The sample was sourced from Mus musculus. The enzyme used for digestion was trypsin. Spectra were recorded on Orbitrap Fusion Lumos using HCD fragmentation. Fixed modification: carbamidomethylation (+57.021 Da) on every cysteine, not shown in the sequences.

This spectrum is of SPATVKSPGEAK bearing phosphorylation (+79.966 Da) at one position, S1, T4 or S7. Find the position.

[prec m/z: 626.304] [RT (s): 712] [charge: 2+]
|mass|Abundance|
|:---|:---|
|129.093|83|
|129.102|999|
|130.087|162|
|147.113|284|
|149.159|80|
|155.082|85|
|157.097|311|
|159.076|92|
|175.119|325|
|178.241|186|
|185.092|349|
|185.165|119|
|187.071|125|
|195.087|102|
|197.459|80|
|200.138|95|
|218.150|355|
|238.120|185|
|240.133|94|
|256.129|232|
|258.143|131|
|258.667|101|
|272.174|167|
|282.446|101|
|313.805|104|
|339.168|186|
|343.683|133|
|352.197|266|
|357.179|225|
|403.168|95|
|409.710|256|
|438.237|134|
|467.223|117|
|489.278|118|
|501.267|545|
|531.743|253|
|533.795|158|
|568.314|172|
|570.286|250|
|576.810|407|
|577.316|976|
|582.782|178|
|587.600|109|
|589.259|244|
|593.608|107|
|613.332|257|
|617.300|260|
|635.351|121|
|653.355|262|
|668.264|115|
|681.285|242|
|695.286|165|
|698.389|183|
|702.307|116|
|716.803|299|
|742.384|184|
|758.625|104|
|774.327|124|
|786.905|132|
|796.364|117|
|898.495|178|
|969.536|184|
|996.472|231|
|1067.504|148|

The answer is S7, corresponding to SPATVKS(ph)PGEAK. On the basis of b4 at 357.179, y6 at 668.264 and y7 at 796.364, the site that fits is S7, not T4. b2 at 185.092, b3 at 256.129 and y9 at 996.472 will fit S7 but will not fit S1.

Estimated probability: 99%
Assignments: {"129.102": "y1-H2O", "130.087": "y1-NH3", "147.113": "y1", "155.082": "int. PG", "157.097": "a2", "159.076": "int. GE-CO", "185.092": "b2", "187.071": "int. GE", "200.138": "y2-H2O", "218.150": "y2", "238.120": "b3-H2O", "256.129": "b3", "339.168": "b4-H2O", "357.179": "b4", "438.237": "b5-H2O", "501.267": "y5", "533.795": "y11-H3PO4^2", "570.286": "y6-H3PO4", "577.316": "precursor-H3PO4^2", "582.782": "y11^2", "617.300": "precursor-H2O^2", "653.355": "b7-H3PO4", "668.264": "y6", "698.389": "y7-H3PO4", "796.364": "y7", "898.495": "y9-H3PO4", "969.536": "y10-H3PO4", "996.472": "y9", "1067.504": "y10"}